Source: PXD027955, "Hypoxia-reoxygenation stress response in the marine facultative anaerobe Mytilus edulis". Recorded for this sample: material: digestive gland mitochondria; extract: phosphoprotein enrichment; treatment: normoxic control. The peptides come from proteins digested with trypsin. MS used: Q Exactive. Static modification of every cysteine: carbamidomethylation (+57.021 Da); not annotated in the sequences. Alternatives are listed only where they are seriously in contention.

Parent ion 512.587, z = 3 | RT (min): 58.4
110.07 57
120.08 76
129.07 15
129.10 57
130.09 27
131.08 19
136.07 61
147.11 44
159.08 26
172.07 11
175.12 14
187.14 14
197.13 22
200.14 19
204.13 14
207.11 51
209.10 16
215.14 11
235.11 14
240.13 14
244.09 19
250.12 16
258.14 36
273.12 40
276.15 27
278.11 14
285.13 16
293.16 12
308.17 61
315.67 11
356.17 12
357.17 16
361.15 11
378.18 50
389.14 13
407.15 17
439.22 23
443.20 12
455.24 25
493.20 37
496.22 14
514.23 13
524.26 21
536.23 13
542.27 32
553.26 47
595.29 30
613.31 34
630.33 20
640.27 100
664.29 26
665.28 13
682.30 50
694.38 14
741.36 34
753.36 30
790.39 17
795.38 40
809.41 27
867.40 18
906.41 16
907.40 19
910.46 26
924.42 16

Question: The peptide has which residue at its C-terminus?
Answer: The residue is lysine (K).

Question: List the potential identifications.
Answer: VAHFSAQLENYEK
Chance of being right: 99%

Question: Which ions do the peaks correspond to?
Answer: immonium H = 110.07, immonium F = 120.08, y1-H2O = 129.10, y1-NH3 = 130.09, int(SA-CO) = 131.08, immonium Y = 136.07, y1 = 147.11, int(SA) = 159.08, int(FS-CO) = 207.11, int(AH) = 209.10, int(FS) = 235.11, int(EN) = 244.09, int(NY-CO) = 250.12, y2-H2O = 258.14, y2 = 276.15, int(NY) = 278.11, int(HF) = 285.13, b3 = 308.17, int(AHF) = 356.17, int(LEN) = 357.17, int(ENY-H2O) = 389.14, int(ENY) = 407.15, y3 = 439.22, int(AHFS) = 443.20, b4 = 455.24, b5-H2O = 524.26, y4-NH3 = 536.23, b5 = 542.27, y4 = 553.26, b6-H2O = 595.29, b6 = 613.31, y5-H2O = 664.29, y5-NH3 = 665.28, y5 = 682.30, b7 = 741.36, y6 = 795.38, y7-NH3 = 906.41

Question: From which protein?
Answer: NAPA (MEDL_7155, A0A8S3Q9Q9), residues 163 to 175; the same sequence is also encoded elsewhere (other genes: 1).

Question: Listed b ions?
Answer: b3, b4, b5, b6 and b7.

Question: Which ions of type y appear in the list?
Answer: y1, y2, y3, y4, y5 and y6.